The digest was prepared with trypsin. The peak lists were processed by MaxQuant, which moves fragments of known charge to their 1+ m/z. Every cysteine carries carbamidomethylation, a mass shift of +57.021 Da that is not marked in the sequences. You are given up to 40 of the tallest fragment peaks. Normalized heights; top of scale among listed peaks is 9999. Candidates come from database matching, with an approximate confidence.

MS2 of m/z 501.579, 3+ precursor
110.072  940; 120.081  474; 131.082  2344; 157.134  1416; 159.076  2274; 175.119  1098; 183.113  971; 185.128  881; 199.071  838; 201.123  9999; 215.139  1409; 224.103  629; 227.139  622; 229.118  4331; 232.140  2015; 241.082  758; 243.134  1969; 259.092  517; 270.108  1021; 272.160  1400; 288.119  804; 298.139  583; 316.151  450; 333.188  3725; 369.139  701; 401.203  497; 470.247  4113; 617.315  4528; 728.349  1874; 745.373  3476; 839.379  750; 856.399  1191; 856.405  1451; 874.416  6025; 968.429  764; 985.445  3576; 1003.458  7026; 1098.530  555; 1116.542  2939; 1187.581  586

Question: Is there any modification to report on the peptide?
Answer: No, none to report.

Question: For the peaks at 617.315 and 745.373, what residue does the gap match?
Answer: Spacing 128.058 -> glutamine (Q), residue mass 128.059.

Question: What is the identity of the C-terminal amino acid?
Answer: It is arginine (R).

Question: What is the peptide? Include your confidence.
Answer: VESALEEQFHTGR
Probability: 99%
Lower-ranked matches: none in contention

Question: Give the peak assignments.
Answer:
- immonium H, 110.07
- immonium F, 120.08
- internal-SA-CO, 131.08
- internal-AL-CO, 157.13
- internal-SA, 159.08
- y1, 175.12
- internal-AL, 185.13
- a2, 201.12
- internal-LE-CO, 215.14
- b2, 229.12
- y2, 232.14
- internal-EE-H2O, 241.08
- internal-LE, 243.13
- internal-EE, 259.09
- internal-ESA-H2O, 270.11
- internal-SAL, 272.16
- internal-ESA, 288.12
- b3-H2O, 298.14
- b3, 316.15
- y3, 333.19
- internal-ESAL, 401.20
- y4, 470.25
- y5, 617.32
- y6-NH3, 728.35
- y6, 745.37
- y7-H2O, 856.41
- y7, 874.42
- y8-H2O, 985.45
- y8, 1003.46
- y9-H2O, 1098.53
- y9, 1116.54
- y10, 1187.58

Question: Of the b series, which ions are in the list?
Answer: b2 and b3.

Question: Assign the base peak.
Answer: m/z 201.123 = a2; the first 2 residues (VE), charge 1+, minus CO.

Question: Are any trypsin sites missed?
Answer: Count: 0.